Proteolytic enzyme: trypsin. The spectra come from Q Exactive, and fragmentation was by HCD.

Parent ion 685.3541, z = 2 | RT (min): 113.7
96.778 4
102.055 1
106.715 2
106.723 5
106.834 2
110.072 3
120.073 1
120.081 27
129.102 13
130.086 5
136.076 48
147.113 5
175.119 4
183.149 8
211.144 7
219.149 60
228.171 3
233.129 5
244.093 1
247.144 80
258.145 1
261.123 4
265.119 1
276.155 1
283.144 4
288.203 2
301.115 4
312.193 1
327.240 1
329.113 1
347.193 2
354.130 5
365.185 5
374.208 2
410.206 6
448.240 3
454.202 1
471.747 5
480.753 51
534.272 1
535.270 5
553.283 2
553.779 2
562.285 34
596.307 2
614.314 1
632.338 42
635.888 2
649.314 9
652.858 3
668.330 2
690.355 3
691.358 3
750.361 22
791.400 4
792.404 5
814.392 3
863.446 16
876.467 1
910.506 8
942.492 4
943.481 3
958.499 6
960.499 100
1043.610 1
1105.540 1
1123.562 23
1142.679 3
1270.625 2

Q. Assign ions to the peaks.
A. 147.113 [y1+ +K], 276.155 [y2+ +E], 347.193 [y3+ +A], 448.240 [y4+ +T], 535.270 [y5+ +S], 649.314 [y6+ +N], 750.361 [y7+ +T], 863.446 [y8+ +L], 960.499 [y9+ +P], 480.753 [y9++], 1123.562 [y10+ +Y], 562.285 [y10++], 1270.625 [y11+ +F], 247.144 [b2+ +VF], 410.206 [b3+ +Y], 129.102 [y1-H2O+], 130.086 [y1-NH3+], 258.145 [y2-H2O+], 942.492 [y9-H2O+], 943.481 [y9-NH3+], 471.747 [y9-H2O++], 553.283 [y10-H2O++], 219.149 [a2+], 183.149 [int(PL-CO)], 211.144 [int(PL)], 233.129 [int(YP-CO)], 261.123 [int(YP)], 312.193 [int(PLT)], 374.208 [int(YPL)], 614.314 [int(PLTNST)], 102.055 [immonium E], 120.081 [immonium F], 136.076 [immonium Y], 553.779 [y10-H2O++ isotope]

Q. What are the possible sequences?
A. VFYPLTNSTAEK - 99%

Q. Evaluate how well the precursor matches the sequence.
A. We calculate m/z 685.3535, so the error is +0.8 ppm.